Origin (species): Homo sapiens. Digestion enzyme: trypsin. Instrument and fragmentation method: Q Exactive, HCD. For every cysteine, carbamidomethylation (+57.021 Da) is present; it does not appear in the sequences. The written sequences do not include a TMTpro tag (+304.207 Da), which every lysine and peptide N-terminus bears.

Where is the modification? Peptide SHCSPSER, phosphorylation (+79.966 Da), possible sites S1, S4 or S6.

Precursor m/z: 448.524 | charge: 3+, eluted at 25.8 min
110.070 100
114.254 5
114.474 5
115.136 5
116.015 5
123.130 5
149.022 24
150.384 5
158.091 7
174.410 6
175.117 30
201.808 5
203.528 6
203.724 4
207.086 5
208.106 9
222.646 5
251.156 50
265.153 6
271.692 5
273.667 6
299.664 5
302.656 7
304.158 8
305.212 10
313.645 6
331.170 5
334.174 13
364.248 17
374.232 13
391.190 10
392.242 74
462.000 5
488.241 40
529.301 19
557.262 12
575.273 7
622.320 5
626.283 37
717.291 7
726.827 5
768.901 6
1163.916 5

The modification is placed on S4, which gives SHCS(ph)PSER. The site that agrees with y3+ at 391.190 and y4+ at 488.241 is S4 and not S6. S4, not S1, is consistent with b2++ at 265.153, b1+ at 392.242 and b2+ at 529.301.

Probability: 99%
Ion assignments: 175.117: y1+ | 304.158: y2+ | 391.190: y3+ | 488.241: y4+ | 392.242: b1+ | 529.301: b2+ | 265.153: b2++ | 158.091: y1-NH3+ | 557.262: y5-H3PO4+ | 717.291: y6-H3PO4+ | 364.248: a1+ | 110.070: immonium H | 305.212: tag ion